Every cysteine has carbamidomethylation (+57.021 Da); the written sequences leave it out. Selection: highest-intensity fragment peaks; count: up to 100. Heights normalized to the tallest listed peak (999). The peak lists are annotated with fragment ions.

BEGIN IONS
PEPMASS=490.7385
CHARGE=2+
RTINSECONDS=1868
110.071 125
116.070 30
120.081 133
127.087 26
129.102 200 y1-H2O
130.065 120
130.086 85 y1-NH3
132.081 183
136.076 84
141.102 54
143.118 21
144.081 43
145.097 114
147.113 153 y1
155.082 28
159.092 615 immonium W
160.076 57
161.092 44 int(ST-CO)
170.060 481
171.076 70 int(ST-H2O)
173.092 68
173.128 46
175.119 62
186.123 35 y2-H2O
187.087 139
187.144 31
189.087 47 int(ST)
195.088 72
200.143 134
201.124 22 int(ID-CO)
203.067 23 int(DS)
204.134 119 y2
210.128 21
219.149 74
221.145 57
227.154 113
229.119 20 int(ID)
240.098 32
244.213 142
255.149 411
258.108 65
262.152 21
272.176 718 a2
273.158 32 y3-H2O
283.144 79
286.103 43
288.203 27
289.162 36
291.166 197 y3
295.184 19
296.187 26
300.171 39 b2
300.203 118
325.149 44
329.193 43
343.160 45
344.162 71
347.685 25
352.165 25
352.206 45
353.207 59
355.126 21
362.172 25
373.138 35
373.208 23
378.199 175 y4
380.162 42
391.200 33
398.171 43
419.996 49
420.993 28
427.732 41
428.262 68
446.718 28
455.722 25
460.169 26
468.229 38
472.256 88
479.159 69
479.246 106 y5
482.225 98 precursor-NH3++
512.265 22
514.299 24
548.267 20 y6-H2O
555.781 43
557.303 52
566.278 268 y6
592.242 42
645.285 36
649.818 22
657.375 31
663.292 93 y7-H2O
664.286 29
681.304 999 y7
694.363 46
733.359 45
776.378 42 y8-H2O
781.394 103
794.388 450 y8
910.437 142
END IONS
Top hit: WIDSTSSGK
Reliability: firm
Calculated mass: 979.4611 Da
Error: +1.4 ppm
Cleavages seen: 8 of 8
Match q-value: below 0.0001
Taxon: Entamoeba histolytica

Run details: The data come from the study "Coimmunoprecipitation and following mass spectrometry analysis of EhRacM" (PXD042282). The sample analysed here came from Entamoeba histolytica HM-1:IMSS. Proteolytic enzyme: trypsin. Acquired on Orbitrap Fusion Lumos.